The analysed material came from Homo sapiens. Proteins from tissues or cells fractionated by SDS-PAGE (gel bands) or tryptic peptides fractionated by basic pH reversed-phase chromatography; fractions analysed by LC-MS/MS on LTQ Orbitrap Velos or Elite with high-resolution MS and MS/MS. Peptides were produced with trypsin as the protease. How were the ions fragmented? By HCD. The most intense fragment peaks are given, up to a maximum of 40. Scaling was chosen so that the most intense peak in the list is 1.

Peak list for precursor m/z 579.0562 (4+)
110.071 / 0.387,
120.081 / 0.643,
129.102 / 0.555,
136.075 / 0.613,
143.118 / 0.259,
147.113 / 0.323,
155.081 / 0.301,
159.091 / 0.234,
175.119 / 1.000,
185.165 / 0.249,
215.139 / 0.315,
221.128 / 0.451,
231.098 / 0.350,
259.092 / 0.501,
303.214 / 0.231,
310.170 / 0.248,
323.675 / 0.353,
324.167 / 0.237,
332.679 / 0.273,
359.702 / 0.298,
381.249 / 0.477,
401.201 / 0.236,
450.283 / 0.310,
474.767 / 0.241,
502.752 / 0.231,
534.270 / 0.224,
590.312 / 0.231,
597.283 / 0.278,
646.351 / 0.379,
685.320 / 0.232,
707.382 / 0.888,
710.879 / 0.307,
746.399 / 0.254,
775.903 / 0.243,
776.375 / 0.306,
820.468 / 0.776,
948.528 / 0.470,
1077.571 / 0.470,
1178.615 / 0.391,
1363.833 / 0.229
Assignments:
  110.07 imm H
  120.08 b2-H2O++
  175.12 y1
  215.14 LT internal
  231.10 TE internal
  259.09 EE internal
  303.21 y2
  323.68 b6-H2O++
  324.17 b6-NH3++
  332.68 b6++
  450.28 y3
  474.77 y7++
  646.35 y10++
  707.38 y5
  710.88 y11++
  746.40 b7-NH3
  820.47 y6
  948.53 y7
  1077.57 y8
  1178.62 y9
Putative IDs:
* QKHAQAVEELTEQLEQFKR as its M+1 isotope: good
Chemical formula: C100H162N30O33
Theoretical neutral mass: 2311.1921 Da
Matched intensity: 59%
Cleavages seen: 11 of 18
Taxon: Homo sapiens